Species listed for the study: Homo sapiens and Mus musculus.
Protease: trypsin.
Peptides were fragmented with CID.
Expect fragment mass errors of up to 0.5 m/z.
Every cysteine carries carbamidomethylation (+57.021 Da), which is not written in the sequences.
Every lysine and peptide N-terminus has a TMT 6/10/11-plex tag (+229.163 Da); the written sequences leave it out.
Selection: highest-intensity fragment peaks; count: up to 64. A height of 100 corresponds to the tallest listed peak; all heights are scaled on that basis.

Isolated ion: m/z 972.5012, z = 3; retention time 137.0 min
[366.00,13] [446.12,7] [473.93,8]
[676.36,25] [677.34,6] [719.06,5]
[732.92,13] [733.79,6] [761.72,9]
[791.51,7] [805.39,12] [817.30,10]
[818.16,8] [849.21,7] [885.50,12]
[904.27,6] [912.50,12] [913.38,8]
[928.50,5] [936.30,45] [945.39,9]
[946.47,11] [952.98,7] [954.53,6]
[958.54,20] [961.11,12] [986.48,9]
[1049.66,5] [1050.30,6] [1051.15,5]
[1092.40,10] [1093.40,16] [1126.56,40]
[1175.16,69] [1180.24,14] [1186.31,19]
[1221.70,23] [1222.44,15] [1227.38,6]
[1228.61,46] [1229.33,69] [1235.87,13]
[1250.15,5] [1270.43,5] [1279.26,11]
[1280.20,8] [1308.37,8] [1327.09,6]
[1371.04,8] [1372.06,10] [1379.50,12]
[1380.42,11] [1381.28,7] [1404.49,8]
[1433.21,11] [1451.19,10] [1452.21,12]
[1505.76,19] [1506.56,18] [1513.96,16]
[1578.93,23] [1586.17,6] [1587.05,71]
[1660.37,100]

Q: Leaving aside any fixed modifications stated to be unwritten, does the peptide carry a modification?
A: No modifications to list.

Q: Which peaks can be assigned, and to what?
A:
| m/z | ion |
|---|---|
| 366.00 | y7^2 |
| 817.30 | y8 |
| 945.39 | y9 |
| 1092.40 | y10 |
| 1221.70 | y22^2 |
| 676.36 | b9^2 |
| 732.92 | b10^2 |
| 761.72 | b11^2 |
| 805.39 | b12^2 |
| 912.50 | b14^2 |
| 986.48 | b15^2 |
| 1050.30 | b16^2 |
| 1093.40 | b17^2 |
| 1186.31 | b19^2 |
| 1235.87 | b20^2 |
| 1371.04 | b23^2 |
| 885.50 | a6 |
| 1279.26 | y23^2 or b21^2 |

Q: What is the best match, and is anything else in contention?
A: EDRPVSFYQLGSSQFQSNAVSLAR
Match probability: 0.99
Other contenders: none

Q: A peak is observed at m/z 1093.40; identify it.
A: m/z 1093.40 corresponds to b17^2, i.e. the first 17 residues (EDRPVSFYQLGSSQFQS), charge 2+.

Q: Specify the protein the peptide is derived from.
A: Arf-GAP with SH3 domain, ANK repeat and PH domain-containing protein 2 (Asap2, Q7SIG6, Mus musculus), residues 720 to 743.

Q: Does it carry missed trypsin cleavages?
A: Missed cleavages: none.

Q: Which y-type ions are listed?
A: y7, y8, y9, y10 and y22.